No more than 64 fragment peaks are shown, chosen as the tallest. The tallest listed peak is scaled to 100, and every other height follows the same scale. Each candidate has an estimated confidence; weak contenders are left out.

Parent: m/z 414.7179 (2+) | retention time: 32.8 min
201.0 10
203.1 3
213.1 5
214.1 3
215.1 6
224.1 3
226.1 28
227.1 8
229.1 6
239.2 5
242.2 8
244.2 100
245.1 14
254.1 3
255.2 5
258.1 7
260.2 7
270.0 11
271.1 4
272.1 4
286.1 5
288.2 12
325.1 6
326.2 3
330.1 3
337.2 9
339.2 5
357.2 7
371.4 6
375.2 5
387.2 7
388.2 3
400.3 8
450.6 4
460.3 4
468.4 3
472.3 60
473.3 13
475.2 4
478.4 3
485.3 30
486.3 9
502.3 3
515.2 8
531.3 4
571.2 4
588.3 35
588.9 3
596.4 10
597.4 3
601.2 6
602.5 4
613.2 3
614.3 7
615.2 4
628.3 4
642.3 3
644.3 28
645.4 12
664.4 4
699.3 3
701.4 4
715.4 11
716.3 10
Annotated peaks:
y6 642.3
b4 375.2
b5 472.3
b7-18 664.4
b3-18 or y2-18 226.1
y2 or b3 244.2
b5 M+1 473.3
Top candidate: GEGMPIPK
P(correct): 80%
Lower-ranked matches: n/a

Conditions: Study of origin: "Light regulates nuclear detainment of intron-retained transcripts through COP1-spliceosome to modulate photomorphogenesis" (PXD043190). The sample was taken from Arabidopsis thaliana. Recorded for this sample: genotype: DCS5 overexpression (YFP tag); treatment: immunoprecipitation bait DCS5 (YFP tag). The digest was prepared with trypsin. For these measurements the instrument was Orbitrap Fusion and fragmentation was done by HCD. Low-resolution MS/MS; allow 0.5 m/z on fragment masses.